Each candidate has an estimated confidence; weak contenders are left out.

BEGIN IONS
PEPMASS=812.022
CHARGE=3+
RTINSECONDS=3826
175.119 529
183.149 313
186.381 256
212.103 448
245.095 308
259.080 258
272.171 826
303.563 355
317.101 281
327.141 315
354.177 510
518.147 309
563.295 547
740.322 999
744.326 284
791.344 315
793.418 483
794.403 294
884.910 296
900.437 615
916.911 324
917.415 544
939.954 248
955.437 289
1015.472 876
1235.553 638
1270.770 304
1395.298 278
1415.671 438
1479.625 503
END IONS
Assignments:
ion	m/z
y1 +R	175.119
y2 +P	272.171
y4 +YQ	563.295
y6 +FW(kyn)	900.437
y7 +D	1015.472
y9 +GY	1235.553
y11 +PM(ox)	1479.625
y11 2+	740.322
y16 2+	916.911
b10	955.437
y16-CH4SO 2+	884.910
b3-H2O	327.141
internal-PGG	212.103
internal-PM(ox)	245.095
internal-PGGAA	354.177
y16 2+ 13C	917.415
Peptide: GTWEQPGGAAPM(ox)GYDFW(kyn)YQPR
Confidence in the match: very low, 35%

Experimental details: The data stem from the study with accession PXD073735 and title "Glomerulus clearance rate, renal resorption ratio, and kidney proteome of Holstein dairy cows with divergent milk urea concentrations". Taxon: Bos taurus. Experimental condition: strain: German Holstein; material: kidney cortex and medulla; medium: total mixed ration, 15% crude protein. Proteins were cut into peptides with trypsin. Instrument for these spectra: Q Exactive HF.